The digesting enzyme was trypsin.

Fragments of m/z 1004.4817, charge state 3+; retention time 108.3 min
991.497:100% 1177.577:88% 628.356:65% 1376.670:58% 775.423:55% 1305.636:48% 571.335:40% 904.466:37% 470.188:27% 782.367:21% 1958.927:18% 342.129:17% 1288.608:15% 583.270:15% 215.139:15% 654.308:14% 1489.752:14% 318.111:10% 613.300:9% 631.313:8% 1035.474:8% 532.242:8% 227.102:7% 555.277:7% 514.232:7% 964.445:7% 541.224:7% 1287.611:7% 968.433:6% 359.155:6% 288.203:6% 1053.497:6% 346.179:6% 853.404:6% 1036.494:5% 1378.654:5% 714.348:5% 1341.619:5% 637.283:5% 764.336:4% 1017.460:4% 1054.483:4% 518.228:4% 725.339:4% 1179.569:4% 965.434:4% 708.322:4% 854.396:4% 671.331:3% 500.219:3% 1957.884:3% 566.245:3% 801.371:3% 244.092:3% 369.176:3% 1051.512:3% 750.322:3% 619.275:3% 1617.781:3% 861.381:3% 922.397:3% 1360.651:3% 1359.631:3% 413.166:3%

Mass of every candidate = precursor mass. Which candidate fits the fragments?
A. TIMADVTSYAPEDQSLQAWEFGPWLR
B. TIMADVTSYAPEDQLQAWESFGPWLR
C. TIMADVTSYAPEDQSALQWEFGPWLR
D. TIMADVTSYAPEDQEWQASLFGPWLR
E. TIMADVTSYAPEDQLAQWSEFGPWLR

Option E. The b and y ions that match come to 12 for A, 14 for B, 12 for C, 11 for D and 16 for E.

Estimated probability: 0.99
Peak annotations:
215.139 → b2
227.102 → PE internal
244.092 → DQ internal
288.203 → y2
318.111 → MAD internal
342.129 → PED internal
346.179 → b3
413.166 → APED internal
470.188 → PEDQ internal
514.232 → b5-18
532.242 → b5
571.335 → y4
583.270 → PEDQL internal
613.300 → b6-18
628.356 → y5
631.313 → b6
654.308 → PEDQLA internal
714.348 → b7-18
775.423 → y6
904.466 → y7
964.445 → b9-18
991.497 → y8
1035.474 → b10-18
1053.497 → b10
1177.577 → y9
1288.608 → y10-17
1305.636 → y10
1376.670 → y11
1489.752 → y12
1958.927 → y16